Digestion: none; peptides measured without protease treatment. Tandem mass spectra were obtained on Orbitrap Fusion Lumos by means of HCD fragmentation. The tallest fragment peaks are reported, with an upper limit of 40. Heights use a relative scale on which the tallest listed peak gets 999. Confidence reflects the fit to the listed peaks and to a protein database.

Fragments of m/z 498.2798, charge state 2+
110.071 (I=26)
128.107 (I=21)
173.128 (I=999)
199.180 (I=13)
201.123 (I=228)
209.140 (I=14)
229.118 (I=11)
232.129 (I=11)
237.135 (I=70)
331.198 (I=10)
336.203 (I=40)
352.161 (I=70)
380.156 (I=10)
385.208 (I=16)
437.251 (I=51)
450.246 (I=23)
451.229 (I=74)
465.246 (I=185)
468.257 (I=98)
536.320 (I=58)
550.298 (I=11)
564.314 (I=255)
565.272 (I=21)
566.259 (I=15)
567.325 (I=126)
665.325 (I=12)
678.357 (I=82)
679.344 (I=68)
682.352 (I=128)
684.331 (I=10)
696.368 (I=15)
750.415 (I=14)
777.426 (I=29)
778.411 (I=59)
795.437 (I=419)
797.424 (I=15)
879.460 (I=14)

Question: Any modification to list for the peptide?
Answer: No modification to report.

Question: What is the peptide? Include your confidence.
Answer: SILDVHVNV (99%)

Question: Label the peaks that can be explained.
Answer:
mz,ion
110.07,imm H
173.13,a2
201.12,b2
209.14,internal-VH-CO
229.12,internal-LD
232.13,y2
237.14,internal-VH
331.20,y3
336.20,internal-VHV
352.16,internal-DVH
450.25,y4-H2O
451.23,y4-NH3
465.25,internal-LDVH
468.26,y4
550.30,y5-NH3
567.33,y5
665.33,y6-NH3
682.35,y6
777.43,y7-H2O
778.41,y7-NH3
795.44,y7